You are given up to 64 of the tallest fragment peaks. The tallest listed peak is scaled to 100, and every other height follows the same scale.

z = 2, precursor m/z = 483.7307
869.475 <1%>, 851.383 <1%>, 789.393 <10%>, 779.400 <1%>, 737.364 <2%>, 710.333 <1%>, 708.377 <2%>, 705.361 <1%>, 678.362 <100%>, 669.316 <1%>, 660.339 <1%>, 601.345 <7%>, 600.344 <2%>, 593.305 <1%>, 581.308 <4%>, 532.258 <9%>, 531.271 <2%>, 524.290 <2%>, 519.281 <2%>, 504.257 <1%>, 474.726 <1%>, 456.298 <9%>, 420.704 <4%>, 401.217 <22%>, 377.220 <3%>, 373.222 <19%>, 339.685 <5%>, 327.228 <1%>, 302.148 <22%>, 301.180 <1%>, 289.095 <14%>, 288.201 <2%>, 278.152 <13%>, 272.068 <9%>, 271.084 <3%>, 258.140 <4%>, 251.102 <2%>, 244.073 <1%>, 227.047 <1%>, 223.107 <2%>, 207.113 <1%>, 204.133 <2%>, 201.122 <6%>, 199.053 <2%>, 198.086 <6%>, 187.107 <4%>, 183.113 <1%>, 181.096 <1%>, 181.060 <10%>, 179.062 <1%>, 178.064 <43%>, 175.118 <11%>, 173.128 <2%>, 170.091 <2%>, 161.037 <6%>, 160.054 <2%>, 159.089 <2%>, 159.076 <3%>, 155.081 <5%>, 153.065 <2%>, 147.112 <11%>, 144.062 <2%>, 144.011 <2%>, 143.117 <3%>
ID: C[+57.0215]QPGFVMK (99%)
Calculated monoisotopic mass: 965.4463 Da | Error: +0.6 ppm | Matched intensity: 55% | Cleavages seen: 6 of 7 | Taxon: Homo sapiens | Precursor neutral mass: 965.447 Da | Stretches of unproven order: C1-Q2
Labelled peaks: {"678.36": "y6", "401.22": "internal PGFV", "302.15": "internal PGF", "289.10": "b2", "278.15": "y2", "147.11": "y1", "789.39": "y7-NH3", "532.26": "internal PGFVM", "272.07": "b2-NH3", "155.08": "internal PG", "339.69": "y6^2+", "581.31": "y5", "377.22": "y3", "271.08": "b2-H2O", "524.29": "y4", "474.73": "parent-H2O^2+"}

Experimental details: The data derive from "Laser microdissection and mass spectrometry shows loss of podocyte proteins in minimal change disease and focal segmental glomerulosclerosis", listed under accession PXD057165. The sample comes from Homo sapiens. Recorded for this sample: material: kidney glomeruli (laser-microdissected, FFPE biopsy); clinical group: control (time zero kidney transplant). The protein sample was treated with trypsin for digestion. The instrument was Q Exactive.